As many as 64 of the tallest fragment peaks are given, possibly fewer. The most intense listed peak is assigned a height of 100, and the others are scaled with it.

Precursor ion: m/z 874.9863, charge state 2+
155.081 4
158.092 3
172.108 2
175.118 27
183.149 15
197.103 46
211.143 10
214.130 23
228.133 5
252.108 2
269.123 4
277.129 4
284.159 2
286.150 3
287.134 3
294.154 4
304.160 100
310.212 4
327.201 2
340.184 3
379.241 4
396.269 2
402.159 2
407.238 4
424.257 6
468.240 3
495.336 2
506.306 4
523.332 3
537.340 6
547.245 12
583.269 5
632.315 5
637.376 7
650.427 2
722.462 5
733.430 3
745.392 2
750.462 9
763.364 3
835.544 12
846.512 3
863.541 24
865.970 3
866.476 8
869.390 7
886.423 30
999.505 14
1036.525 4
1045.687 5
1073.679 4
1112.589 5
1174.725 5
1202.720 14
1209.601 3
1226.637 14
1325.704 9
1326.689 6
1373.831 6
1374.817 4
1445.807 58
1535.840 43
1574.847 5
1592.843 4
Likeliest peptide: GRPIVNLLPLEQDER (99%)
Calculated monoisotopic mass: 1747.9581 Da; Precursor error: -0.0 ppm; Intensity explained: 91%; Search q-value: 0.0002; Residues the ladder does not order: G1-R2, P3-I4, P9-L10, Q12-D13
Fragment ions: 175.118 (y1); 304.160 (y2); 547.245 (y4); 886.423 (y7); 999.505 (y8); 1112.589 (y9); 1226.637 (y10); 1325.704 (y11); 1535.840 (y13); 214.130 (b2); 523.332 (b5); 637.376 (b6); 750.462 (b7); 863.541 (b8); 1073.679 (b10); 537.340 (b10^2); 1202.720 (b11); 1445.807 (b13); 1574.847 (b14); 158.092 (y1-NH3); 286.150 (y2-H2O); 287.134 (y2-NH3); 402.159 (y3-NH3); 869.390 (y7-NH3); 1209.601 (y10-NH3); 197.103 (b2-NH3); 294.154 (b3-NH3); 407.238 (b4-NH3); 506.306 (b5-NH3); 733.430 (b7-NH3); 846.512 (b8-NH3); 495.336 (a5); 722.462 (a7); 835.544 (a8); 1045.687 (a10); 1174.725 (a11); 865.970 (prec-H2O^2); 866.476 (prec-NH3^2); 183.149 (internal PI-CO); 211.143 (internal PI); 228.133 (internal NL); 310.212 (internal PIV); 327.201 (internal IVN); 340.184 (internal PLE); 424.257 (internal PIVN); 468.240 (internal PLEQ); 583.269 (internal PLEQD)

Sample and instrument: The enzyme used for digestion was trypsin. Ion dissociation was performed by HCD.